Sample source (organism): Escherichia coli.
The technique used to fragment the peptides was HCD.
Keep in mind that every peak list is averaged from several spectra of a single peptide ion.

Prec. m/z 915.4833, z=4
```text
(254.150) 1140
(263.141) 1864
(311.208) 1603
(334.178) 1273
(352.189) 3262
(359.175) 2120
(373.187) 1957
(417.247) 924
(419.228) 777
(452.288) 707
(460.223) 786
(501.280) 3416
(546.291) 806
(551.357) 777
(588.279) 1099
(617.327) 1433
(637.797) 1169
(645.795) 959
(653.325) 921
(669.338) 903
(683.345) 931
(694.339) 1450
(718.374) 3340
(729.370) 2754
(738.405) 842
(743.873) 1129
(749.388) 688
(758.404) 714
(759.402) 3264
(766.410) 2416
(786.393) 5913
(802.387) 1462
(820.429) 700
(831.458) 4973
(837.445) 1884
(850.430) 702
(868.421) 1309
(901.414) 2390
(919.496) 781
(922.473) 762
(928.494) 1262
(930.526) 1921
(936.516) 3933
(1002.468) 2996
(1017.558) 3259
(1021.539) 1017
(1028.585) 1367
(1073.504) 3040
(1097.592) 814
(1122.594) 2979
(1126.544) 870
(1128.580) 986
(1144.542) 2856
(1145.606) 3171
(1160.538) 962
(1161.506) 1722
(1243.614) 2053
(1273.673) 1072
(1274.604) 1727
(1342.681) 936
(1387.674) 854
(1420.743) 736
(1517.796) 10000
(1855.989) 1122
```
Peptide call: QAGEPLGIAVWPVGLDAEPAAVPFQQSVITAEIER
How sure: 99%
Modified residues: none | Elemental formula: C166H260N42O51 | Monoisotopic mass: 3657.9043 Da | Explained intensity: 47% | From protein: N5-carboxyaminoimidazole ribonucleotide synthase (purK, P09029) | Taxon: Escherichia coli
Fragment assignments: y3 (417.247), y4 (546.291), y5 (617.327), y6 (718.374), y7 (831.458), y8 (930.526), y9 (1017.558), y11 (1273.673), y12 (1420.743), y13 (1517.796), y13^2+ (759.402), y17 (1855.989), y17^2+ (928.494), b7 (653.325), b8 (766.410), b9 (837.445), b10 (936.516), b11 (1122.594), y10-17 (1128.580), b8-17 (749.388), b9-17 (820.429), b10-17 (919.496), a8 (738.405), internal PVG (254.150), internal PFQ (373.187), internal PLGIA (452.288), internal PLGIAV (551.357), internal PFQQS (588.279)